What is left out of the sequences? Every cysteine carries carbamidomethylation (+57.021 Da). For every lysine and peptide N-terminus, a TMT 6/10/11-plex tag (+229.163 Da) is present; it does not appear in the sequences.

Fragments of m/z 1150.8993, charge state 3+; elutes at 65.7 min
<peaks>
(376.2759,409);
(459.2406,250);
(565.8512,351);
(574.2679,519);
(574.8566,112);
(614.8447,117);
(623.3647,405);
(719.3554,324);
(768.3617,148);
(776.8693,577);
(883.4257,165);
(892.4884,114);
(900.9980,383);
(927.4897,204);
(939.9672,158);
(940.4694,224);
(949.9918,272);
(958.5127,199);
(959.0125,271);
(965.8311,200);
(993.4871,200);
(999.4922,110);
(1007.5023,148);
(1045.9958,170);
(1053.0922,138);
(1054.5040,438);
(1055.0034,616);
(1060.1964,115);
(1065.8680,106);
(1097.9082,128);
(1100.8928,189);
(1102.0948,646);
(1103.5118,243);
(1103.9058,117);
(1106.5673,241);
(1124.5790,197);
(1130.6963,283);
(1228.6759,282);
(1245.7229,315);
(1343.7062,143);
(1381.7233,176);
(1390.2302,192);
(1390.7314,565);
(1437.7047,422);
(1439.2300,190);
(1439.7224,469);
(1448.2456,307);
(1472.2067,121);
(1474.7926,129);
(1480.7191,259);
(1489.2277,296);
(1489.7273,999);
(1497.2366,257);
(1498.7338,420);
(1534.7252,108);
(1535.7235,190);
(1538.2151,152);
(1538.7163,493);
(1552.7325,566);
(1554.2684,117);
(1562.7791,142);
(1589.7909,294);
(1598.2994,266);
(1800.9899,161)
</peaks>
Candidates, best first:
* NDDNYKNDDNVINDDS(ph)VKNDK | 99%
Theoretical neutral mass: 3449.6759 Da; Precursor error: +0.0 ppm; Intensity explained: 70%; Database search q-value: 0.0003; Observed mass: 3449.676 Da; Order taken from the database: N1-D2, N4-D8, N10-V11, N13-D14, S16-D20
Fragment annotation: {"y1+": 376.2759, "b2+": 459.2406, "y6-H3PO4++": 565.8512, "b3+": 574.2679, "y6++": 614.8447, "y7-H3PO4++": 623.3647, "b8++": 719.3554, "b9-NH3++": 768.3617, "b9++": 776.8693, "b11++": 883.4257, "y12-H3PO4++": 900.9980, "b12++": 939.9672, "b12++ M+1": 940.4694, "y12++": 949.9918, "y13-H3PO4++": 958.5127, "y13-H3PO4++ M+1": 959.0125, "y13++": 1007.5023, "b14-NH3++": 1045.9958, "b14++": 1054.5040, "b14++ M+1": 1055.0034, "b15-NH3++": 1103.5118, "y6-H3PO4+": 1130.6963, "y6+": 1228.6759, "y7-H3PO4+": 1245.7229, "y7+": 1343.7062, "y18-H3PO4++": 1390.2302, "y18-H3PO4++ M+1": 1390.7314, "b8+": 1437.7047, "y18++": 1439.2300, "y18++ M+1": 1439.7224, "y9-H3PO4+": 1474.7926, "b20-H3PO4++": 1489.2277, "b20-H3PO4++ M+1": 1489.7273, "b9-H2O+": 1534.7252, "b9-H2O+ M+1": 1535.7235, "b20++": 1538.2151, "b20++ M+1": 1538.7163, "b9+": 1552.7325, "y12-H3PO4+": 1800.9899}

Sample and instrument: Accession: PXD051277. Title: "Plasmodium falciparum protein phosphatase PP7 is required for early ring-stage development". Source species: Plasmodium falciparum 3D7. Sample conditions: strain: 3D7 DiCre PP7-HA:loxP; material: schizonts (saponin-lysed parasite pellet); medium: RPMI 1640 with Albumax II in human erythrocytes; extract: SMOAC phosphopeptide enrichment, basic reversed-phase fractionation; tmt channels: vehicle (DMSO) vs rapamycin-induced PP7 disruption, 5 each; fraction: fraction 4. The digest was prepared with trypsin. The spectra come from Orbitrap Eclipse, and fragmentation was by CID.